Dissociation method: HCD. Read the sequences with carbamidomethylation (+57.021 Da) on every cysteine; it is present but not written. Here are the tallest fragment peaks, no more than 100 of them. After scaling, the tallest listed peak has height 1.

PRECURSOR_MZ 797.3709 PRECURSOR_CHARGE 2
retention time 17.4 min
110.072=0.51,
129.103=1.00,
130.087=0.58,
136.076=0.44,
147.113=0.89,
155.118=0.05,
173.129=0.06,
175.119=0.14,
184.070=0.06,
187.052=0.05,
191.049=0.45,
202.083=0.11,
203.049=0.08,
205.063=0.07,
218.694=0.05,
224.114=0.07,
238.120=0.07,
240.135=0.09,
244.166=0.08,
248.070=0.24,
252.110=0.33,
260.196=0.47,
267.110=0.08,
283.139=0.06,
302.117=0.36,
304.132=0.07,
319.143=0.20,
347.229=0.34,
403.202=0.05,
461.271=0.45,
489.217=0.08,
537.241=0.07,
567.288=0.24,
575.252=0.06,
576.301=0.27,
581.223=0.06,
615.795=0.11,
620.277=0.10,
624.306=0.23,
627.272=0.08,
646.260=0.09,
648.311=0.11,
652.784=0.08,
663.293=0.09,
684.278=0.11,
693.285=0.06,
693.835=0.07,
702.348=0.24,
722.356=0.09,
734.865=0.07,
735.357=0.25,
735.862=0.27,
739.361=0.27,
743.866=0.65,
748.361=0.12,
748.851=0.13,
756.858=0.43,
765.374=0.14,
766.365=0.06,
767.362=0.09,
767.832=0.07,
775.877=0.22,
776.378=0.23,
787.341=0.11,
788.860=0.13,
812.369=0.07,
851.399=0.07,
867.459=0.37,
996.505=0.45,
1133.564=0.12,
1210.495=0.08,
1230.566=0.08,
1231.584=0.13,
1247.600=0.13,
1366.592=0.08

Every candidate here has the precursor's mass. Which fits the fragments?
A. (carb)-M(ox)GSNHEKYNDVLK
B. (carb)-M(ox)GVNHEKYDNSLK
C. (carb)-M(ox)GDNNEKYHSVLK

Candidate B: (carb)-M(ox)GVNHEKYDNSLK. Matched b and y ions by option: 5 for A, 15 for B and 5 for C.

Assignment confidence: secure
Ions assigned: 147.113 (y1); 260.196 (y2); 347.229 (y3); 461.271 (y4); 576.301 (y5); 739.361 (y6); 867.459 (y7); 996.505 (y8); 1133.564 (y9); 567.288 (y9 2+); 1247.600 (y10); 624.306 (y10 2+); 702.348 (y12 2+); 191.049 (b1); 248.070 (b2); 129.103 (y1-H2O); 130.087 (y1-NH3); 1230.566 (y10-NH3); 615.795 (y10-NH3 2+); 693.835 (y12-NH3 2+); 184.070 (b2-CH4SO); 283.139 (b3-CH4SO); 319.143 (a3); 765.374 (prec-CH4SO 2+); 788.860 (prec-NH3 2+); 202.083 (int. NS); 224.114 (int. NH-CO); 252.110 (int. NH); 267.110 (int. HE); 110.072 (imm H); 136.076 (imm Y)